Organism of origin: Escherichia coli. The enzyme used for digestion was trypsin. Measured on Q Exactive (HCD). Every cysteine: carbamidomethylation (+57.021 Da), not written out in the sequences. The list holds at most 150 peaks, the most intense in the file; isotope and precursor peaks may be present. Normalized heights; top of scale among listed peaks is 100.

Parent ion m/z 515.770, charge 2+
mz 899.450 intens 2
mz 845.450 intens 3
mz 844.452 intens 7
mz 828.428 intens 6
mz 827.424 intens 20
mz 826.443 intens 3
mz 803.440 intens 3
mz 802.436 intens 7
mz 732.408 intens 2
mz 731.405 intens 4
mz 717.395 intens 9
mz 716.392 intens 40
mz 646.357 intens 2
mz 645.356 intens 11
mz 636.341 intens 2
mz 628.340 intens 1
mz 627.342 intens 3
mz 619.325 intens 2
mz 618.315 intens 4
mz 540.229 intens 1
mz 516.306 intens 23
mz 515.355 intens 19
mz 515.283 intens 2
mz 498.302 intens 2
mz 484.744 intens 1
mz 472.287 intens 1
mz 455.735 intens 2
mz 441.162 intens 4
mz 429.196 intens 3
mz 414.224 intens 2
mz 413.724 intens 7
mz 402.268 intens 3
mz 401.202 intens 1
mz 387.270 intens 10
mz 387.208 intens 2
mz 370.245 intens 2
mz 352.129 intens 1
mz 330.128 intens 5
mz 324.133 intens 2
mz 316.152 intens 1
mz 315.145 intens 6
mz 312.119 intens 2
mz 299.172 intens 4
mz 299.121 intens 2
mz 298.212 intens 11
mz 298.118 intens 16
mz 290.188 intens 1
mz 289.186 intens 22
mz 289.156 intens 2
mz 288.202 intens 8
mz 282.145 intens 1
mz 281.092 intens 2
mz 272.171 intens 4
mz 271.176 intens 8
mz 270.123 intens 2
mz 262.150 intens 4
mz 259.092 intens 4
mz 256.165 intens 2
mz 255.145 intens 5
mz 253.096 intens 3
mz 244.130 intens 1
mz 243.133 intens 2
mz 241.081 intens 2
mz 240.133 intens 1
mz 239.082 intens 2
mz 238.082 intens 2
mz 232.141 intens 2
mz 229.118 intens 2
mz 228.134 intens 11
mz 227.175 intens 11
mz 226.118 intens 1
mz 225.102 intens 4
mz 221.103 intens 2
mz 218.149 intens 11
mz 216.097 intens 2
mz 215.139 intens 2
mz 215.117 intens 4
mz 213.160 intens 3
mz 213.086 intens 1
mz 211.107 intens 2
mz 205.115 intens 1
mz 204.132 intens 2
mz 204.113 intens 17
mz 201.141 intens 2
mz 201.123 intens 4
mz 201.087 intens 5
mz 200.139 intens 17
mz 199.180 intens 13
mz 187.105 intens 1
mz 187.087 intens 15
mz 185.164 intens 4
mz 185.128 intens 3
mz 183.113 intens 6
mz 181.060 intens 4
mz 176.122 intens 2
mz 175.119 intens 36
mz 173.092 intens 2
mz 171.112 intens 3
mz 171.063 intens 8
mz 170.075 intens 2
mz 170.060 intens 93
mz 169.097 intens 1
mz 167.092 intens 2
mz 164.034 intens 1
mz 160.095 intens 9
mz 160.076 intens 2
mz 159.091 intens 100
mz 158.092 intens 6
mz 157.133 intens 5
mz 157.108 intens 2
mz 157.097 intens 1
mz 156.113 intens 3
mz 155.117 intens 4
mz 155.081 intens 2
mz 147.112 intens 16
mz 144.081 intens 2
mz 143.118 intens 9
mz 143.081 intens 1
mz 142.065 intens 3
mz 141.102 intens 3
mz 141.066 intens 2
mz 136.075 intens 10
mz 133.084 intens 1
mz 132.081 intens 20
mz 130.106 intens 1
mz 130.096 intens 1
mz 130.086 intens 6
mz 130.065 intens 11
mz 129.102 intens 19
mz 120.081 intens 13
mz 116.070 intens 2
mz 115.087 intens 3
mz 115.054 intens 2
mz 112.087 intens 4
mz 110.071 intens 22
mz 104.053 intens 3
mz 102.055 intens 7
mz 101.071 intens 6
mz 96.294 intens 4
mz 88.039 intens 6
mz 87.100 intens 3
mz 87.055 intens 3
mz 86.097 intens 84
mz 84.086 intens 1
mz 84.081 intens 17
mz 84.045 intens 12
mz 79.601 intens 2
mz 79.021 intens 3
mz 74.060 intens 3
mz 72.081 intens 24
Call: WQAEEVLR
Certainty: 99%
Chemical formula: C46H71N13O14; Calculated mass: 1029.5243 Da; Explained intensity: 45%; From protein: N-acetyl-alpha-D-glucosaminyl-diphospho-ditrans,octacis-undecaprenol 4-epimerase (gnu, Q8X7P7); Location: 137-144; Neutral mass: 1029.525 Da; Order not shown by the fragments: none
Matched peaks: 72.081 [imm V], 84.045 [imm E-H2O], 86.097 [imm L/I], 87.100 [imm L/I isotope], 101.071 [imm Q], 102.055 [imm E], 112.087 [imm R-NH3], 157.108 [y1-H2O], 158.092 [y1-NH3], 159.091 [imm W], 160.095 [imm W isotope], 173.092 [AE-CO internal], 175.119 [y1], 176.122 [y1 isotope], 185.164 [VL-CO internal], 201.087 [AE internal], 201.123 [EV-CO internal], 211.107 [EV-H2O internal], 213.160 [VL internal], 229.118 [EV internal], 241.081 [EE-H2O internal], 259.092 [EE internal], 271.176 [y2-NH3], 288.202 [y2], 298.118 [b2-NH3], 299.121 [b2-NH3 isotope], 312.119 [AEE-H2O internal], 315.145 [b2], 330.128 [AEE internal], 370.245 [y3-NH3], 387.270 [y3], 413.724 [y7-H2O(2+)], 414.224 [y7-H2O(2+) isotope], 429.196 [AEEV internal], 498.302 [y4-H2O], 627.342 [y5-H2O], 628.340 [y5-H2O isotope], 645.356 [y5], 646.357 [y5 isotope], 716.392 [y6], 717.395 [y6 isotope], 826.443 [y7-H2O], 827.424 [y7-NH3], 828.428 [y7-NH3 isotope], 844.452 [y7], 845.450 [y7 isotope]
Further peaks fit a co-eluting peptide: NLALNIESR, 2+, precursor 515.29. Ions: 228.134 [b2], 262.150 [y2], 299.172 [b3], 618.315 [y5], 731.405 [y6], 802.436 [y7]